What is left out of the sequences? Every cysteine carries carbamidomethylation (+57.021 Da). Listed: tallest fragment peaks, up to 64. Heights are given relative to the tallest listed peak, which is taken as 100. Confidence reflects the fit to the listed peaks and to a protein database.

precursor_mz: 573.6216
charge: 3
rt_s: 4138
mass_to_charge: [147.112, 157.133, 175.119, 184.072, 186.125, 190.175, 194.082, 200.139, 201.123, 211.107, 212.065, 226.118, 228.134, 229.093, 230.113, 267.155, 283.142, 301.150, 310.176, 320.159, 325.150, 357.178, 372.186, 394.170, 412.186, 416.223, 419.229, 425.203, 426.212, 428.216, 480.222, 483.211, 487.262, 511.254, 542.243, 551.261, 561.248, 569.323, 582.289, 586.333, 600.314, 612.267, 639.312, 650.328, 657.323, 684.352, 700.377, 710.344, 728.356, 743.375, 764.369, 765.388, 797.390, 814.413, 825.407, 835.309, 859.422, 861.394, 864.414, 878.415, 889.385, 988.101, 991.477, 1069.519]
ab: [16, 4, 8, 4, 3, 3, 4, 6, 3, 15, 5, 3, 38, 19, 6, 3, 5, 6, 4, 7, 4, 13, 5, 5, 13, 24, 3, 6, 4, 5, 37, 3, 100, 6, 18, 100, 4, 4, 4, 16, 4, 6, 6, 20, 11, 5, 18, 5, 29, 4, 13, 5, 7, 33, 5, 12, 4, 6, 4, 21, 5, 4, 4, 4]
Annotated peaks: 175.119 = y1+, 200.139 = a2+, 211.107 = b2-NH3+, 228.134 = b2+, 229.093 = int NN, 230.113 = int TQ, 283.142 = int ATQ-H2O, 301.150 = int ATQ, 357.178 = b3+, 372.186 = int ATQA, 416.223 = y4-CH4SO+, 428.216 = b4+, 480.222 = y4+, 487.262 = y5-CH4SO+, 511.254 = b5-H2O+, 551.261 = y5+, 586.333 = y6-CH4SO+, 639.312 = b6-H2O+, 650.328 = y6+, 657.323 = b6+, 700.377 = y7-CH4SO+, 710.344 = b7-H2O+, 728.356 = b7+, 764.369 = y7+, 814.413 = y8-CH4SO+, 861.394 = y8-NH3+, 878.415 = y8+, 1069.519 = b10+
Match: VQEATQAINNVAGTM[+15.9949]R [almost certain, 99%]
PTMs: oxidation on M15 | Monoisotopic mass: 1717.8417 Da | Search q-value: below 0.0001 | Residues the ladder does not order: V1-Q2, T5-Q6, G13-M15

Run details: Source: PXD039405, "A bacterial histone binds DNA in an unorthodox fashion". Whole cell extracts or sucrose-gradient fractions digested with LysC/trypsin (iST PreOmics kit); nano-LC C18 with DMSO/formic acid gradients; data-dependent positive mode on Q Exactive (HCD) or LTQ Orbitrap Velos (CID); MaxQuant label-free quantification. Conditions of this sample: organism: Bdellovibrio bacteriovorus; material: cells; extract: whole cell extract; method: Q Exactive, HCD, 120 min gradient. The peptides come from proteins digested with trypsin. Fragmentation method: HCD.